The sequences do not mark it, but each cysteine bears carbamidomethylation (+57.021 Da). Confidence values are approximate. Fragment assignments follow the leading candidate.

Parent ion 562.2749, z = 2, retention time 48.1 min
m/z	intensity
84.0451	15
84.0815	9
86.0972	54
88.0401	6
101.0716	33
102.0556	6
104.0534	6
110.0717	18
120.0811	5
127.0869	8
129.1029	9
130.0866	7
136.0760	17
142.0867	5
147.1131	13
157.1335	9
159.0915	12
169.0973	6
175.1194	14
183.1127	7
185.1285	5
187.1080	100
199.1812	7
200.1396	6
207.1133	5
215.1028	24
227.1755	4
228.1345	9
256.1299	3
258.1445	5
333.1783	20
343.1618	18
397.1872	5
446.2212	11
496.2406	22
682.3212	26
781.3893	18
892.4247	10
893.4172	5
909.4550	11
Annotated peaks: 187.1080 is a2, 101.0716 is immonium Q, 682.3212 is y5, 215.1028 is b2, 496.2406 is y4, 333.1783 is y3, 343.1618 is b3, 781.3893 is y6, 136.0760 is immonium Y, 84.0451 is immonium E-H2O, 147.1131 is y1, 159.0915 is immonium W, 446.2212 is y7-H2O++, 909.4550 is y7, 892.4247 is y7-NH3, 129.1029 is y1-H2O, 84.0815 is immonium K-NH3, 228.1345 is int VQ, 130.0866 is y1-NH3, 200.1396 is int VQ-CO, 88.0401 is a1, 102.0556 is immonium E, 258.1445 is y2-H2O
Putative peptide: DVQVWYGEK, 0.99
Modifications: none
Formula: C52H74N12O16
Intensity explained: 71%
Bond coverage: 6 of 8
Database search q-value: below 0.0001
Protein match: Phosphate ABC transporter ATP-binding protein, PhoT family (Pden_4327, A1BA47)
Location: 22-30
Observed mass: 1122.535 Da
Residues the ladder does not order: D1-V2, G7-E8

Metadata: The analysed material came from Paracoccus denitrificans PD1222. Proteins were cut into peptides with trypsin. The instrument was Q Exactive.